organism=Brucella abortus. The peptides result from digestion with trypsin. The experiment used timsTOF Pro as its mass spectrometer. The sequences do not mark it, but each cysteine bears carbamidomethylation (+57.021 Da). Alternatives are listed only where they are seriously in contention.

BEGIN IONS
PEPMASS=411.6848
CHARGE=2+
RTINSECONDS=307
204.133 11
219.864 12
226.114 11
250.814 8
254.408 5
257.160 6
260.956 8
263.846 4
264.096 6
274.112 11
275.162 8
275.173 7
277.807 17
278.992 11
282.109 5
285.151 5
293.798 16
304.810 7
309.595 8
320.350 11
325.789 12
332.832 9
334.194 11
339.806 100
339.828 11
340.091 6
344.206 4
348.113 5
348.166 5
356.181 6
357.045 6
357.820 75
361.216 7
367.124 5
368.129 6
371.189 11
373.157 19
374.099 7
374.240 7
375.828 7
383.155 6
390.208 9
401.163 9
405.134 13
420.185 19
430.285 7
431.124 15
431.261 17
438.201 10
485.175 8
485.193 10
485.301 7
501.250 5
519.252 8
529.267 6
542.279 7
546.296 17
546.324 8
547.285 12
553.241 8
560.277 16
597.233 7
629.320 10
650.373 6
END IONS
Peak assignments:
y2: 204.133
y3: 275.173
y4: 374.240
y5: 431.261
y6: 546.296
y3-H2O: 257.160
y6-NH3: 529.267
b3-H2O: 374.099
b4-H2O: 431.124
Peptide: EM[+15.9949]DGVAGK
Confidence: 90%
Modified residues: oxidation on M2
Monoisotopic mass: 821.3589 Da
Error: -4.7 ppm
Cleavages seen: 5 of 7
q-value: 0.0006
From protein: Ferredoxin (fdxA, Q57BB5)
Neutral mass: 821.355 Da
Order taken from the database: E1-M2, G7-K8